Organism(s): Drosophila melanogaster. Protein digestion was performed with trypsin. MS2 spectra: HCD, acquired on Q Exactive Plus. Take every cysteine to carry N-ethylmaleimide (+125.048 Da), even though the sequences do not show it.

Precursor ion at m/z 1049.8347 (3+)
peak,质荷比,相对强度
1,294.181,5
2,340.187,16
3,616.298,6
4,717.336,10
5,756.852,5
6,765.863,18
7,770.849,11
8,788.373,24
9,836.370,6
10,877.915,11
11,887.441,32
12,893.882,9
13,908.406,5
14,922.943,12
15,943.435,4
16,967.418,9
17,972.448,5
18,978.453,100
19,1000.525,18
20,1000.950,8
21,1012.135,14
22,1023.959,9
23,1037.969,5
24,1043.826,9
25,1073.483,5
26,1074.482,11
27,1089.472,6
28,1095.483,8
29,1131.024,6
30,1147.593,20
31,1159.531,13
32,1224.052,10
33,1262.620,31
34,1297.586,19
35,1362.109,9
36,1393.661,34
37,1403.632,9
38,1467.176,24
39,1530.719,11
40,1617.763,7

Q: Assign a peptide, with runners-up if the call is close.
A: ITPLEFEKDDDSNLHMDFIVACSNLR
Estimated confidence: near certain

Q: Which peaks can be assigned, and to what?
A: 294.181 is b_3-H2O, 340.187 is int PLE, 616.298 is int PLEFE, 717.336 is y_5, 756.852 is y_12-H2O++, 765.863 is y_12++, 788.373 is y_6, 877.915 is b_15++, 887.441 is y_7, 922.943 is y_15++, 943.435 is b_16++, 978.453 is y_24+++, 1000.525 is y_8, 1000.950 is b_17++, 1012.135 is y_25+++, 1037.969 is y_17++, 1043.826 is prec-H2O+++, 1074.482 is b_18++, 1095.483 is y_18++, 1131.024 is b_19++, 1147.593 is y_9, 1159.531 is y_19++, 1224.052 is y_20++, 1262.620 is y_10, 1297.586 is y_21++, 1362.109 is y_22++, 1393.661 is y_11, 1467.176 is y_24++, 1530.719 is y_12, 1617.763 is b_14